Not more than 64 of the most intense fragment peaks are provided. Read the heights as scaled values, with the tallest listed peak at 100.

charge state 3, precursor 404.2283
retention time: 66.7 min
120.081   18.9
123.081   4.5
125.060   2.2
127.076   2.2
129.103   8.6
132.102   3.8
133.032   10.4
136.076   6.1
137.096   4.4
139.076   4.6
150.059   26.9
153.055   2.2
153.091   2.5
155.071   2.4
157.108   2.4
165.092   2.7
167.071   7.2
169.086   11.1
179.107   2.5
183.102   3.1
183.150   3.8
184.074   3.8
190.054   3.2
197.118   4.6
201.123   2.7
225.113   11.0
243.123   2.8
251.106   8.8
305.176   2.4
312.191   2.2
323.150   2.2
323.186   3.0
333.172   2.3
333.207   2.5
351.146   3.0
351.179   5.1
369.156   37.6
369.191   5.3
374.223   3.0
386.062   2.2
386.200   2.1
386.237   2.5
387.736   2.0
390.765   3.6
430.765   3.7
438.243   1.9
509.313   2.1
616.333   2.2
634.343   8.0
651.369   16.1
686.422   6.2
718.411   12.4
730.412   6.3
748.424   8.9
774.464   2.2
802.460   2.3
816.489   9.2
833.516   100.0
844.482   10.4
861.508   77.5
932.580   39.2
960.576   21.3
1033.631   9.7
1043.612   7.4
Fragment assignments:
150.06 y1
251.11 y2
634.34 b6-NH3
651.37 b6
730.41 b7-H2O
748.42 b7
833.52 a8
844.48 b8-NH3
861.51 b8
932.58 a9
960.58 b9
1043.61 b10-H2O
Possible peptides:
#1 RPRGPSPLVTM: firm
Molecular formula: C52H91N17O14S
Theoretical neutral mass: 1209.6652 Da
Error: -1.8 ppm
Share of listed intensity explained: 55%
From protein: Serine/threonine-protein kinase SIK3 (SIK3, Q9Y2K2)
Species: Homo sapiens

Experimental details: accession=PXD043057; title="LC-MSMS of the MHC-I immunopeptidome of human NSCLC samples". The sample originates from Homo sapiens. Sample conditions: material: lung tumor tissue; clinical group: non-small cell lung carcinoma; extract: MHC class I immunoprecipitation (W6/32), eluted peptides. The peptides were not produced by a protease digestion step. The experiment used orbitrap as its mass spectrometer.